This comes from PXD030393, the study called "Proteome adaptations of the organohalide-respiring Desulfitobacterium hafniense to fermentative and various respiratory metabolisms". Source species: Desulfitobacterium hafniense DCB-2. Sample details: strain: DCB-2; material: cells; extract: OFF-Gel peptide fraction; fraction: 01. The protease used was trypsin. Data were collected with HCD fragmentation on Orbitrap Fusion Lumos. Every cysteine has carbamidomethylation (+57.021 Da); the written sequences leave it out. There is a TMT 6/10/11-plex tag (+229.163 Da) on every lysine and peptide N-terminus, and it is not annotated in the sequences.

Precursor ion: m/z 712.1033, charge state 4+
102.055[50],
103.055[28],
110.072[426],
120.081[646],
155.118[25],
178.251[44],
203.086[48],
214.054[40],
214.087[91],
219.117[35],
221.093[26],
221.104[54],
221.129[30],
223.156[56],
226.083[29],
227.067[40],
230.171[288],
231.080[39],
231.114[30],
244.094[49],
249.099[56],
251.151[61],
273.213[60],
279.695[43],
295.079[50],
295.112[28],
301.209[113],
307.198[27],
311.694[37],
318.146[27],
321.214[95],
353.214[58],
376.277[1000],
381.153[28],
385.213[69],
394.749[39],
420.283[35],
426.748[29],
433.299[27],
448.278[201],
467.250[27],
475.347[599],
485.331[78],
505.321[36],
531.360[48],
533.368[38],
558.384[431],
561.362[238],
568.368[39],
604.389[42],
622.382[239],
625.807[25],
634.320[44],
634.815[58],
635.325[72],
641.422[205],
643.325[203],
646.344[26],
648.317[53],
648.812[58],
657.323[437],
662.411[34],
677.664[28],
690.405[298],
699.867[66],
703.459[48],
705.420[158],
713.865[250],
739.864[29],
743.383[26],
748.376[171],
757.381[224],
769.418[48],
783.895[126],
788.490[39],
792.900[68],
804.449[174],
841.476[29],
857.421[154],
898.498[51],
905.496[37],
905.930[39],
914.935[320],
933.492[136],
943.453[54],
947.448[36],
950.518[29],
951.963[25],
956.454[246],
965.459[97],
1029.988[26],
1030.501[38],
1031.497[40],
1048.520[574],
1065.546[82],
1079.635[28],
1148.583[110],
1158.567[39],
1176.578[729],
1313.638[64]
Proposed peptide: AFLENEDQHLSAEDTFM[Oxidation]M[Oxidation]VK
Chance of being right: 99%
Molecular formula: C118[13C]8H195N27[15N]2O41S2; Calculated monoisotopic mass: 2844.3716 Da; Share of listed intensity explained: 81%; Bonds covered: 19 of 19; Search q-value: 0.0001; Source protein: Ferric uptake regulator, Fur family (Dhaf_2982, B8FYT2); Position in protein: 36-55; Species: Desulfitobacterium hafniense; Residues the ladder does not order: none
Labelled peaks:
| m/z | ion |
|---|---|
| 376.277 | y1 |
| 475.347 | y2 |
| 622.382 | y3 |
| 311.694 | y3²⁺ |
| 769.418 | y4 |
| 385.213 | y4²⁺ |
| 301.209 | b1 |
| 448.278 | b2 |
| 561.362 | b3 |
| 690.405 | b4 |
| 804.449 | b5 |
| 933.492 | b6 |
| 1048.520 | b7 |
| 1176.578 | b8 |
| 1313.638 | b9 |
| 657.323 | b9²⁺ |
| 713.865 | b10²⁺ |
| 757.381 | b11²⁺ |
| 792.900 | b12²⁺ |
| 857.421 | b13²⁺ |
| 914.935 | b14²⁺ |
| 965.459 | b15²⁺ |
| 558.384 | y3-CH4SO |
| 279.695 | y3-CH4SO²⁺ |
| 705.420 | y4-CH4SO |
| 353.214 | y4-CH4SO²⁺ |
| 1030.501 | b7-H2O |
| 1031.497 | b7-NH3 |
| 1158.567 | b8-H2O |
| 648.317 | b9-H2O²⁺ |
| 648.812 | b9-NH3²⁺ |
| 748.376 | b11-H2O²⁺ |
| 783.895 | b12-H2O²⁺ |
| 905.930 | b14-H2O²⁺ |
| 956.454 | b15-H2O²⁺ |
| 1029.988 | b16-H2O²⁺ |
| 273.213 | a1 |
| 420.283 | a2 |
| 533.368 | a3 |
| 662.411 | a4 |
| 905.496 | a6 |
| 1148.583 | a8 |
| 223.156 | HL-CO internal |
| 226.083 | EN-H2O internal |
| 244.094 | EN internal |
| 251.151 | HL internal |
| 295.079 | M[Oxidation]M[Oxidation] internal |
| 295.112 | FM[Oxidation] internal |
| 381.153 | DQH internal |
| 102.055 | immonium E |
| 110.072 | immonium H |
| 120.081 | immonium F |
| 230.171 | cleaved tag |